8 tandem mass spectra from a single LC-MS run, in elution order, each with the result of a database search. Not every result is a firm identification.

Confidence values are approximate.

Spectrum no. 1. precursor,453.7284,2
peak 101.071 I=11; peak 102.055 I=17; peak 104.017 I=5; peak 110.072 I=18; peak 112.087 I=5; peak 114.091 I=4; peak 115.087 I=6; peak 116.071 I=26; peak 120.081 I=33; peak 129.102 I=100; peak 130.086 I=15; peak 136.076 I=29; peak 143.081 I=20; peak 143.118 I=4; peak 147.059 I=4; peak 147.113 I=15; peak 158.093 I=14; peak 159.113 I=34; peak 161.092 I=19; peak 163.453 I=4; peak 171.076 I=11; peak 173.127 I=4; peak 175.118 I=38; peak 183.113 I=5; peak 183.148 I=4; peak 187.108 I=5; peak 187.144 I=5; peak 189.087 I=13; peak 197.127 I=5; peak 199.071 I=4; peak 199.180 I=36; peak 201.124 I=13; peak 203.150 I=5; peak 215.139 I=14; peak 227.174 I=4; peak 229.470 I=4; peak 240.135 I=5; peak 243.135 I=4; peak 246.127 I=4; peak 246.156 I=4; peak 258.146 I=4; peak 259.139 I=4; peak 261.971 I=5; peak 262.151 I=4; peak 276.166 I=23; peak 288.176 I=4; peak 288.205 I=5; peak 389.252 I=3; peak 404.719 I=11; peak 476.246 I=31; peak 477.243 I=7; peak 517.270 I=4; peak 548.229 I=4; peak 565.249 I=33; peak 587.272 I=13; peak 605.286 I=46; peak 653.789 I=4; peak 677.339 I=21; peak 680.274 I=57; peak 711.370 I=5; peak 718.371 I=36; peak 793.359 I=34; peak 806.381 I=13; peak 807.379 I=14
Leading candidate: LSTEEATR
Probability correct: 0.90
Runners-up: none close
Identified fragments:
- 102.055: imm E
- 112.087: imm R-NH3
- 158.093: y1-NH3
- 173.127: a2
- 175.118: y1
- 183.113: b2-H2O
- 201.124: b2
- 259.139: y2-NH3
- 276.166: y2
- 476.246: y4
- 587.272: y5-H2O
- 605.286: y5
- 793.359: y7

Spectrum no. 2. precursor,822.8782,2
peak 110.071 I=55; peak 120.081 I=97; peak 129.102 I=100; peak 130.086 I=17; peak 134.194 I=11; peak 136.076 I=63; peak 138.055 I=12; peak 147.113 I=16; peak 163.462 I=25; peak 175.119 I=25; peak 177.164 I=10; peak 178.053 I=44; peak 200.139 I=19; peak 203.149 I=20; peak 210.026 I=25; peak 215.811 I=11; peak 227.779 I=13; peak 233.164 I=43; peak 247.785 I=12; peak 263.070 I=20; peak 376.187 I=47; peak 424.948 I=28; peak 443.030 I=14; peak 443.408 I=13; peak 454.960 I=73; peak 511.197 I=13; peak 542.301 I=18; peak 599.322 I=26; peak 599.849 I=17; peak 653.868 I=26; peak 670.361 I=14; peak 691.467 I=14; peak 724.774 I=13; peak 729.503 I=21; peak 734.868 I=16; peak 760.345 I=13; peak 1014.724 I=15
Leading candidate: not identified

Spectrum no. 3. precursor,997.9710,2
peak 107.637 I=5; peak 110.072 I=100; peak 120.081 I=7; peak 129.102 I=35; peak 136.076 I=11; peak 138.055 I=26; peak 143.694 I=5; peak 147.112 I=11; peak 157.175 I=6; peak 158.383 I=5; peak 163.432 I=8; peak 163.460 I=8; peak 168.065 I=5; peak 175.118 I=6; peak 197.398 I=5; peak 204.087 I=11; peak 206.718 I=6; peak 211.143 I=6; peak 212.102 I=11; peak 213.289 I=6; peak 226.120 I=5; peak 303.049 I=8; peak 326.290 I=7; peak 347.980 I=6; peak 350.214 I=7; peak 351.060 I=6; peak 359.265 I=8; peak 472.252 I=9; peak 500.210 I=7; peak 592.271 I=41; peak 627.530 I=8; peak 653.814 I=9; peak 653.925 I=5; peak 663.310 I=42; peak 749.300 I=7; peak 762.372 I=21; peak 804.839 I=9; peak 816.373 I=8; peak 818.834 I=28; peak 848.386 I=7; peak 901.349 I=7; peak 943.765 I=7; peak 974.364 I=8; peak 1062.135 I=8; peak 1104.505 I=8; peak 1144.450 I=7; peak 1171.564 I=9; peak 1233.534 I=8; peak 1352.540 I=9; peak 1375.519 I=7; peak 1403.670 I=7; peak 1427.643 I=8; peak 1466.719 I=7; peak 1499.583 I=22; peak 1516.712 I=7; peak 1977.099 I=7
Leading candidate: [-17.0265]-QLTEHAVEGDC[+71.0371]DFHVLK
Probability correct: 0.90
Runners-up: none close
Identified fragments:
- 110.072: imm H
- 120.081: imm F
- 129.102: y1-H2O
- 147.112: y1
- 359.265: y3
- 592.271: b5
- 663.310: b6
- 762.372: b7
- 818.834: b14++
- 1104.505: y9
- 1233.534: y10
- 1352.540: b12
- 1403.670: y12
- 1499.583: b13

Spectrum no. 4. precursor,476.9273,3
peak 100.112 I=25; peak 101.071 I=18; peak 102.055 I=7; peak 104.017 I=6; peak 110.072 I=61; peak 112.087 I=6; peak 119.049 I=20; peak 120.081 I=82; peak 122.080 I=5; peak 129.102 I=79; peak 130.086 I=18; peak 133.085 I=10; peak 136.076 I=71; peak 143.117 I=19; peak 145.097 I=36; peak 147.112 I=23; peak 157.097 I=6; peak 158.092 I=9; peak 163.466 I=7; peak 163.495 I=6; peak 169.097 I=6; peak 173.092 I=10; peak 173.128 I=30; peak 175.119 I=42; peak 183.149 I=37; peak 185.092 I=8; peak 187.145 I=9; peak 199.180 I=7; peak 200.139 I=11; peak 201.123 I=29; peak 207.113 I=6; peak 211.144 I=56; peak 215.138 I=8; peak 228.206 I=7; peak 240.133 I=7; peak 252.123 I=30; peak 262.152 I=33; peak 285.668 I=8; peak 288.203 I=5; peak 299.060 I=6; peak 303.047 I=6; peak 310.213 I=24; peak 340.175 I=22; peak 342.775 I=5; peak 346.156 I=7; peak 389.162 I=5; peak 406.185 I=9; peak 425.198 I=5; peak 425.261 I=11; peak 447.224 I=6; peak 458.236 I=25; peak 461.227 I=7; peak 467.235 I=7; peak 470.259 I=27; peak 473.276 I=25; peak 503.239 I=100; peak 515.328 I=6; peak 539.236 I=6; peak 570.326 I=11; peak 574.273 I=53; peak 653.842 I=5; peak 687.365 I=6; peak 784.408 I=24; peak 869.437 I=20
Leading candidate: TAPLVYPLAPC[+71.0371]GR
Probability correct: 0.90
Runners-up: none close
Identified fragments:
- 112.087: imm R-NH3
- 136.076: imm Y
- 145.097: a2
- 158.092: y1-NH3
- 173.092: b2
- 175.119: y1
- 252.123: y4++
- 310.213: internal PLV
- 389.162: y3-NH3
- 406.185: y3
- 473.276: internal PLVY
- 503.239: y4
- 570.326: internal PLVYP
- 574.273: y5
- 687.365: y6
- 784.408: y7

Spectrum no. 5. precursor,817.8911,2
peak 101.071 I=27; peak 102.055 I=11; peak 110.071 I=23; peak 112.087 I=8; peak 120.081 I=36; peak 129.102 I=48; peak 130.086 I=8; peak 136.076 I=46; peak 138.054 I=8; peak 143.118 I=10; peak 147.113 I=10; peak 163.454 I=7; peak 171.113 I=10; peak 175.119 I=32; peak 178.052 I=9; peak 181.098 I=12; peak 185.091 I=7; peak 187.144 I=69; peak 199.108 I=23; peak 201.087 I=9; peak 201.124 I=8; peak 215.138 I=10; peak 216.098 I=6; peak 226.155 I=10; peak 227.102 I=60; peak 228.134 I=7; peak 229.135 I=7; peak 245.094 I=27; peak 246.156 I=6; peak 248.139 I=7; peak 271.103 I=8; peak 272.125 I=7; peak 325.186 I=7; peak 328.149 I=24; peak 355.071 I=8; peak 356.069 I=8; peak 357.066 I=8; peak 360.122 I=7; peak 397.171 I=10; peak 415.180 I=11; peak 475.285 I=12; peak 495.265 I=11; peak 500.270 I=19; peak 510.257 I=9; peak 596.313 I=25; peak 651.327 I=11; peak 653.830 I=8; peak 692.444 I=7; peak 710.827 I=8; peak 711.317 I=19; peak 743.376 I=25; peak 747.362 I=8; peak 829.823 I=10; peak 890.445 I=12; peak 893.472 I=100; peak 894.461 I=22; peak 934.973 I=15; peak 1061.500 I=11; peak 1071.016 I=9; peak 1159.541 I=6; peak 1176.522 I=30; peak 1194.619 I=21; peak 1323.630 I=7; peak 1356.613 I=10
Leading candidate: not identified

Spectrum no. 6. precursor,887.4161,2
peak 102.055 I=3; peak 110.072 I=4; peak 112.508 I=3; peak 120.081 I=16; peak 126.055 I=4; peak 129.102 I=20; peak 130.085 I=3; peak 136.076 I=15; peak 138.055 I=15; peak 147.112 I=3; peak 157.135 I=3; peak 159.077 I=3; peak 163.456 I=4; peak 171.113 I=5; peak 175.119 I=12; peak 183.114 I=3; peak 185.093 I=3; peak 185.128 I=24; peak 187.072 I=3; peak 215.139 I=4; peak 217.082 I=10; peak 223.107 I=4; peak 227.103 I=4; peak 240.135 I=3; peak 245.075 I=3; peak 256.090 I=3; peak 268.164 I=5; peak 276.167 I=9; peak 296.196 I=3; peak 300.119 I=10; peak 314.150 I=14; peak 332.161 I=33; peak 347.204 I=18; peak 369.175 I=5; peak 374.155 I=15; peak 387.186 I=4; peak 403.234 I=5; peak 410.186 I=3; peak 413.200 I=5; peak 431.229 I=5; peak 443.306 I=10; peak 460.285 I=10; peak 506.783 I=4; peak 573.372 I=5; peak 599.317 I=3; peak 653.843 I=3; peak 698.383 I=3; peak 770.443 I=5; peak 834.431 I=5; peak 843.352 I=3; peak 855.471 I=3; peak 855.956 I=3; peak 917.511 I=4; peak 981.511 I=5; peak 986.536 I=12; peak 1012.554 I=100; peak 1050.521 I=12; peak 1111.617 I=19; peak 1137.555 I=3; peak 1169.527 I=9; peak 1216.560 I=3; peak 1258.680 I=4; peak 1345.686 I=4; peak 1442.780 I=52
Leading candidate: unidentified

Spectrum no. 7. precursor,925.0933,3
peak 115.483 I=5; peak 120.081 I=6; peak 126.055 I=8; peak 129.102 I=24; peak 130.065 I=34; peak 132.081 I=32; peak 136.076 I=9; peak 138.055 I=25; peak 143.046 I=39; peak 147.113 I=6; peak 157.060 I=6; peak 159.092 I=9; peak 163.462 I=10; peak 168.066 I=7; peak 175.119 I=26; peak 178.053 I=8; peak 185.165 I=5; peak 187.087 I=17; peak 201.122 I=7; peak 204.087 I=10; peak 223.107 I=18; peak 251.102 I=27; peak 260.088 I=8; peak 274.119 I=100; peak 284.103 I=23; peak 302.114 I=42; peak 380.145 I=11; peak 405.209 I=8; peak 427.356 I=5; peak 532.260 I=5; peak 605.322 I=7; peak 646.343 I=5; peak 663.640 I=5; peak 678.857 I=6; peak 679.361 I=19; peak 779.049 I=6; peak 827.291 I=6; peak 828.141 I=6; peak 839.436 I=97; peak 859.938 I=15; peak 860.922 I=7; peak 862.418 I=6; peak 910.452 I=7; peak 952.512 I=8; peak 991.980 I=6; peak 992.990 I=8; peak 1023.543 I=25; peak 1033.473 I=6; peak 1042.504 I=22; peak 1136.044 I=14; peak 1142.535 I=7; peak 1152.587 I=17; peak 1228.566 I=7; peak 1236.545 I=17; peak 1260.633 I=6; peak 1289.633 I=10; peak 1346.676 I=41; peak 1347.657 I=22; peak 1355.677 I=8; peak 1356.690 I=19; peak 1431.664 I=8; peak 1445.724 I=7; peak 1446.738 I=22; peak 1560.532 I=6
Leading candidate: DWSDGETYTC[+71.0371]VVGHEALPHTVTER
Probability correct: 0.90
Runners-up: none close
Identified fragments:
- 136.076: imm Y
- 159.092: imm W
- 175.119: y1
- 201.122: internal TV
- 260.088: internal SDG
- 274.119: a2
- 284.103: b2-H2O
- 302.114: b2
- 405.209: y3
- 605.322: y5
- 839.436: y7
- 859.938: y15++
- 910.452: y16++
- 952.512: y8
- 991.980: y17++
- 1023.543: y9
- 1042.504: y18++
- 1152.587: y10
- 1236.545: y22++
- 1289.633: y11
- 1346.676: y12
- 1445.724: y13

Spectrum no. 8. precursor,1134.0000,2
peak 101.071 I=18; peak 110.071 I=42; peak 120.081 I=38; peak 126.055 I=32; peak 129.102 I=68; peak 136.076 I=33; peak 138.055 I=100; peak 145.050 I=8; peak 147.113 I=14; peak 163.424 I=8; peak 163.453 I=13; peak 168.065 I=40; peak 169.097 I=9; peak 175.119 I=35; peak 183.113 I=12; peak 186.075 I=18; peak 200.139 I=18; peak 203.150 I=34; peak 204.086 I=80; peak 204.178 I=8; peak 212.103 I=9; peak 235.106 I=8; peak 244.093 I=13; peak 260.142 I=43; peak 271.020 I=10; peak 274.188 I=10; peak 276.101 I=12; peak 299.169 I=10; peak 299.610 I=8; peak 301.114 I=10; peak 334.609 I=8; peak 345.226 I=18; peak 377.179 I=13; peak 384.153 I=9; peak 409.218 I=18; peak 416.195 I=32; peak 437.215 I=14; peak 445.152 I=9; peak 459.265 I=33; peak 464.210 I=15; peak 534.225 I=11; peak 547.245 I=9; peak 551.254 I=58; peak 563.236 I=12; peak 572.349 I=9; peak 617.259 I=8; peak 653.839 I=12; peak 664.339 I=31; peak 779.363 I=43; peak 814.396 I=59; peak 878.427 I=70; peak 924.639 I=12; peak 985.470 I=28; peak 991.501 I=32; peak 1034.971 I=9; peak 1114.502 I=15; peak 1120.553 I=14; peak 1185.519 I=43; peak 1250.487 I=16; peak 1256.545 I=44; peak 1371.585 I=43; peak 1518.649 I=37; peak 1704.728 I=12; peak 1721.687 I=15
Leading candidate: C[+71.0371]IQM[+15.9949]WFDAAEGNPNEEVAR
Probability correct: 0.60
Runners-up: none close
Identified fragments:
- 101.071: imm Q
- 120.081: imm F
- 175.119: y1
- 260.142: a2
- 345.226: y3
- 416.195: b3
- 563.236: b4
- 814.396: y7
- 985.470: y9
- 1114.502: y10
- 1704.728: y15

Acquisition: Species sampled: Sus scrofa domesticus. Recorded for this sample: strain: primary endometrial cells; material: extracellular vesicles from cell culture medium; medium: DMEM without fetal bovine serum. Protease for the digest: trypsin. The instrument in this experiment was Q Exactive.